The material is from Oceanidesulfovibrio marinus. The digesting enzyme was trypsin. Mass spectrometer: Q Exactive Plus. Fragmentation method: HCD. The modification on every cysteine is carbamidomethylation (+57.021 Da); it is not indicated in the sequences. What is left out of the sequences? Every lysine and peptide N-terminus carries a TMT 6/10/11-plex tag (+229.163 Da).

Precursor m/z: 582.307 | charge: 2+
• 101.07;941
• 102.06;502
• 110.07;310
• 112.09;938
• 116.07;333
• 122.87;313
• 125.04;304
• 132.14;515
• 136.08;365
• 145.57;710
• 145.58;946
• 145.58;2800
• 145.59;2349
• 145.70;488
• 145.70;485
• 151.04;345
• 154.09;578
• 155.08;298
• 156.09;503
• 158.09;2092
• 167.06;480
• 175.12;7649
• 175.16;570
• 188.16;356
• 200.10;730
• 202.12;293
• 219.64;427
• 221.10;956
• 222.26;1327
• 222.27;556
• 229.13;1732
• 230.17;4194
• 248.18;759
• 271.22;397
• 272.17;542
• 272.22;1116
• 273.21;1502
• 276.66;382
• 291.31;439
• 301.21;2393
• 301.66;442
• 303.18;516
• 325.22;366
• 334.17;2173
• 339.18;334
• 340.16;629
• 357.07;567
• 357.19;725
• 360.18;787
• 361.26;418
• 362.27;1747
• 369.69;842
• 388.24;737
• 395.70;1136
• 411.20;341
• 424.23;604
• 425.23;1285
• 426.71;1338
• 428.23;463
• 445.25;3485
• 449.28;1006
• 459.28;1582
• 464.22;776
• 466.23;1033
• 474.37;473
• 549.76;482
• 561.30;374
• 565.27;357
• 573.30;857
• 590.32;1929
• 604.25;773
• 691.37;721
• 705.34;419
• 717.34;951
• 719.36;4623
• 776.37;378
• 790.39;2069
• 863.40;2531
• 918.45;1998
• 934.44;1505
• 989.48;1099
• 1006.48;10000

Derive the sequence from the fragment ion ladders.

The neutral mass calculated from the precursor m/z 582.307 and charge 2+ is 1162.599 Da.

y series, read from the C-terminus, beginning at water plus a proton (19.018):
y1 175.12: +156.10 = R
y ion 445.25: +270.13 = tentatively N + R, order unknown
y ion 705.34: +260.09 = tentatively E + M, order unknown
y ion 776.37: +71.03 = A
y ion 863.40: +87.03 = S
Last y ion to MH+: 300.21 = A with the terminal +229.16

Start at 1.007 (a proton) and follow the b series from the N-terminus:
b1 301.21: +300.20 = A with the terminal +229.16
b2 388.24: +87.03 = S
b3 459.28: +71.04 = A
b4 590.32: +131.04 = M
b5 719.36: +129.04 = E
b6 790.39: +71.03 = A
b7 918.45: +128.06 = Q
The last b ion falls 227.15 short of MH+ minus water, which corresponds to tentatively A + R, or L/I + N, or Q + V, order unknown

The complement of y 175.12 lies 71.04 from b 918.45: A

matched_peptide = ASAMEAQAR; calculated_mass = 1162.597 Da.

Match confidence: 0.99
Peak labels:
y1 175.12
y4 445.25
y6 705.34
y7 776.37
y8 863.40
b1 301.21
b2 388.24
b3 459.28
b4 590.32
b5 719.36
b6 790.39
b7 918.45
y1-17 158.09
y2-17 229.13
y3-17 357.19
y4-17 428.23
a1 273.21
a5 691.37
p-18^2 573.30
Q immonium 101.07
E immonium 102.06
R-17 immonium 112.09
tag ion 230.17